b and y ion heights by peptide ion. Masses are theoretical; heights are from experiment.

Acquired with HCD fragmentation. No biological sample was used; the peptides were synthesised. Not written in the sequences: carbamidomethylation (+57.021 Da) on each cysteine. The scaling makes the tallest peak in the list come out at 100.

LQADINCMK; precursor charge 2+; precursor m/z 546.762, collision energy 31
  [147.113,5] [y1+]
  [242.150,35] [b2+]
  [278.153,4] [y2+]
  [313.187,4] [b3+]
  [333.159,1] [y5++]
  [428.214,1] [b4+]
  [438.184,7] [y3+]
  [490.220,1] [y8++]
  [552.227,17] [y4+]
  [665.311,15] [y5+]
  [780.338,21] [y6+]
  [851.375,100] [y7+]
  [979.434,6] [y8+]

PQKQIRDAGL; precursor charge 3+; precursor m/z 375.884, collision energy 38
  [132.102,100] [y1+]
  [189.123,21] [y2+]
  [226.119,63] [b2+]
  [260.160,2] [y3+]
  [266.148,3] [y5++]
  [354.214,7] [b3+]
  [433.746,23] [b7++]
  [469.264,3] [b8++]
  [482.272,7] [b4+]
  [497.775,4] [b9++]
  [531.289,21] [y5+]
  [595.356,4] [b5+]
  [644.373,10] [y6+]
  [772.431,10] [y7+]
  [866.484,2] [b7+]

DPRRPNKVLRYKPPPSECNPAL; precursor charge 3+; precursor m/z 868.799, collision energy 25
  [203.139,5] [y2+]
  [263.148,4] [b4++]
  [300.192,100] [y3+]
  [414.235,9] [y4+]
  [574.265,8] [y5+]
  [616.870,6] [b10++]
  [762.450,51] [b12++]
  [859.502,6] [b14++]
  [984.445,7] [y9+]
  [1016.066,12] [b17++]
  [1081.498,31] [y10+]
  [1096.081,49] [b18++]
  [1153.103,33] [b19++]

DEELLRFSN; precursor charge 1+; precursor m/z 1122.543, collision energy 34
  [133.061,2] [y1+]
  [220.093,2] [y2+]
  [245.077,31] [b2+]
  [367.161,5] [y3+]
  [374.119,100] [b3+]
  [487.203,58] [b4+]
  [523.262,8] [y4+]
  [600.288,13] [b5+]
  [636.346,5] [y5+]
  [749.430,24] [y6+]
  [756.389,32] [b6+]
  [878.473,21] [y7+]
  [903.457,5] [b7+]
  [990.489,46] [b8+]
  [1007.516,67] [y8+]

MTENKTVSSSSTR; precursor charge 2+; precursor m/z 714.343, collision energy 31
  [233.095,17] [b2+]
  [533.778,22] [y10++]
  [537.263,23] [y5+]
  [598.299,18] [y11++]
  [624.295,49] [y6+]
  [648.823,22] [y12++]
  [705.324,94] [b6+]
  [723.363,53] [y7+]
  [824.411,100] [y8+]
  [952.506,21] [y9+]
  [1066.549,27] [y10+]